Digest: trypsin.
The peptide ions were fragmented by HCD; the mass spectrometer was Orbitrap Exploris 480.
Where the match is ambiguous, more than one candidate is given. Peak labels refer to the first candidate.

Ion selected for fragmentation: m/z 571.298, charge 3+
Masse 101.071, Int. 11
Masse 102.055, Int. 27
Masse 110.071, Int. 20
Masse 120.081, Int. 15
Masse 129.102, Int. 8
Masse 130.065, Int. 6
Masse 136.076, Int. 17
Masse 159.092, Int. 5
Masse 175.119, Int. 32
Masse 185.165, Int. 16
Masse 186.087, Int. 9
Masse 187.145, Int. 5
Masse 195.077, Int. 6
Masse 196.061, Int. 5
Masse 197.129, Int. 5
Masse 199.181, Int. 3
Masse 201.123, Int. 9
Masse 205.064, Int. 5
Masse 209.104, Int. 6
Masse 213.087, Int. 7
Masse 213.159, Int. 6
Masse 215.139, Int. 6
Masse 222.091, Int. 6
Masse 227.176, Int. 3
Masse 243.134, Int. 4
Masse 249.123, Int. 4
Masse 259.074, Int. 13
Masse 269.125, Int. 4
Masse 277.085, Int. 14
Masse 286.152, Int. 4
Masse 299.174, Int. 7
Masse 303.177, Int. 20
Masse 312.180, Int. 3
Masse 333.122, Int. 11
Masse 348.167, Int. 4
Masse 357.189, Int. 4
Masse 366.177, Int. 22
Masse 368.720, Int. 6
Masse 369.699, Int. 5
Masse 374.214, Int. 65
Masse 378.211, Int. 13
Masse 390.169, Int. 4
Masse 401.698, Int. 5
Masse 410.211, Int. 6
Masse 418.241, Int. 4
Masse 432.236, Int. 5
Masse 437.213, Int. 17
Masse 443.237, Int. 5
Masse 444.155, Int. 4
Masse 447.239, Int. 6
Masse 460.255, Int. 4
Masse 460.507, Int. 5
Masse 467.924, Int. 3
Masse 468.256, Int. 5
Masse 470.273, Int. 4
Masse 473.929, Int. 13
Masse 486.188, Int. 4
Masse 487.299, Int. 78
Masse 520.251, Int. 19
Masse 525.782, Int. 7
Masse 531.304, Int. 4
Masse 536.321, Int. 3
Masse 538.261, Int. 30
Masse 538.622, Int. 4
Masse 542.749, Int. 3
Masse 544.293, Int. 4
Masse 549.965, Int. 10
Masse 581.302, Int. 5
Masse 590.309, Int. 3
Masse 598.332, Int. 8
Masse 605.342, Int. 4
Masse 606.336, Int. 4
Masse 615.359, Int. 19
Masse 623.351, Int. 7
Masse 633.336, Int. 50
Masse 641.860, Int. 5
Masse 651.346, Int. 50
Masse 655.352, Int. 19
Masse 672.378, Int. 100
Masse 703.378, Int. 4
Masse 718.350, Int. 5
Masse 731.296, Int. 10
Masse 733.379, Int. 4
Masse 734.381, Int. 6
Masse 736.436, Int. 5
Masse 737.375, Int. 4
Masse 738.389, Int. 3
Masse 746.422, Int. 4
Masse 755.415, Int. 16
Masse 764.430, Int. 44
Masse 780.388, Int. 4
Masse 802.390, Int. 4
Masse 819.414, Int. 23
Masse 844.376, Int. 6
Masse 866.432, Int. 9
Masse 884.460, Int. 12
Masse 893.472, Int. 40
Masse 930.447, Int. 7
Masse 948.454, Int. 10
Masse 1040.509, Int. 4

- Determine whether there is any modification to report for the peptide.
  Yes, report oxidation on M9.

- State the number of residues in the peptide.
  15 residues.

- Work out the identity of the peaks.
  - 175.12: y1
- 303.18: y2
- 374.21: y3
- 487.30: y4
- 615.36: y5
- 672.38: y6
- 819.41: y7
- 410.21: y7^2+
- 948.45: y8
- 366.18: b3
- 437.21: b4
- 538.26: b5
- 651.35: b6
- 764.43: b7
- 893.47: b8
- 447.24: b8^2+
- 1040.51: b9
- 286.15: y2-17
- 357.19: y3-17
- 470.27: y4-17
- 598.33: y5-17
- 655.35: y6-17
- 755.42: y7-64
- 802.39: y7-17
- 378.21: y7-64^2+
- 401.70: y7-17^2+
- 884.46: y8-64
- 930.45: y8-18
- 733.38: y13-18^2+
- 348.17: b3-18
- 520.25: b5-18
- 633.34: b6-18
- 746.42: b7-18
- 201.12: a2
- 623.35: a6
- 736.44: a7
- 549.97: precursor-64^3+
- 186.09: int GQ
- 187.15: int TL-28
- 197.13: int TL-18
- 199.18: int LL-28
- 205.06: int M(+15.99)G
- 209.10: int HA
- 215.14: int TL
- 227.18: int LL
- 243.13: int LE
- 259.07: int EM(+15.99)-18
- 277.09: int EM(+15.99)
- 333.12: int M(+15.99)GQ
- 390.17: int LEM(+15.99)
- 101.07: imm. Q
- 102.06: imm. E
- 110.07: imm. H

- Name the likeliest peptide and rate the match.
  DLHATLLEM(+15.99)GQLAQR
Assignment confidence: confident
Could also be: n/a

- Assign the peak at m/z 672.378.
  The ion y6 accounts for m/z 672.378: the last 6 residues (GQLAQR), charge 1+.

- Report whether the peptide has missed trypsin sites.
  None.

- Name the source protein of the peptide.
  Phosphate-specific transport system accessory protein PhoU (phoU, A0A2A2UH92, Streptomyces albidoflavus), residues 116 to 130.